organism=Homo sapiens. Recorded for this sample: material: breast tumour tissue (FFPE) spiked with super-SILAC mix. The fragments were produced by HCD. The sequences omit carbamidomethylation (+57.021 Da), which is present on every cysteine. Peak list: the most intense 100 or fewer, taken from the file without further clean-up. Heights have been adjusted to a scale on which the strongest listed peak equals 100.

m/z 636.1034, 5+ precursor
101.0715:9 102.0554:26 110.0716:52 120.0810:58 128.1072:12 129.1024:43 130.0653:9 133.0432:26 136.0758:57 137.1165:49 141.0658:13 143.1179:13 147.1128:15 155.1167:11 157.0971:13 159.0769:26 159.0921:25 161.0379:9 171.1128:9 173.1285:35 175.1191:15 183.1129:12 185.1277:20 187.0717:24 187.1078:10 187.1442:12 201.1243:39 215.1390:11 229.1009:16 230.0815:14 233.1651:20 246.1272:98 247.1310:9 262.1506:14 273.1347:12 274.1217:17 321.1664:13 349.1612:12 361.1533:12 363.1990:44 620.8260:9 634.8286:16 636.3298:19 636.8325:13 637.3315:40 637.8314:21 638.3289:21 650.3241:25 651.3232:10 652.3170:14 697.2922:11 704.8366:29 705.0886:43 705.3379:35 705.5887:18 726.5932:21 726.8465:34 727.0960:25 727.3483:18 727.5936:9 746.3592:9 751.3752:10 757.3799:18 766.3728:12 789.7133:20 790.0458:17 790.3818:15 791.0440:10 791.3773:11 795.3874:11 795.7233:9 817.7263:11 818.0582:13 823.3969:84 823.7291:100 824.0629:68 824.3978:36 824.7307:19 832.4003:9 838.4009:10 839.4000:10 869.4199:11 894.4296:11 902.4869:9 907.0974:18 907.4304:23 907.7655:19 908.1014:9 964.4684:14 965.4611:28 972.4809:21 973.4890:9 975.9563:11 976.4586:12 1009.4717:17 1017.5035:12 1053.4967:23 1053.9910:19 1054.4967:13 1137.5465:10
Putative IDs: {"CLSPGGHPTYRPAYLLENEEEERN[Deamidated]SRT": "90%"}
Modifications: deamidation on N24
Formula: C134H206N40O48S
Monoisotopic mass: 3175.4629 Da
Cleavages seen: 7 of 26
Species: Homo sapiens
Observed mass: 3175.481 Da
Stretches of unproven order: C1-L2, G5-H7, P8-R11, P12-L16, E17-N24, S25-T27
Marked peaks: 102.0554: y1-H2O | 110.0716: H immonium | 133.0432: a1 | 136.0758: Y immonium | 246.1272: a2 | 247.1310: a2+i | 274.1217: b2 | 349.1612: int(PGGH) | 361.1533: b3 | 363.1990: y3 | 697.2922: y11²⁺ | 823.3969: y20³⁺ | 823.7291: y20³⁺+i | 824.0629: y20³⁺+2i | 824.3978: y20³⁺+3i | 907.0974: y23³⁺ | 907.4304: y23³⁺+i | 907.7655: y23³⁺+2i | 908.1014: y23³⁺+3i | 975.9563: y16²⁺ | 976.4586: y16²⁺+i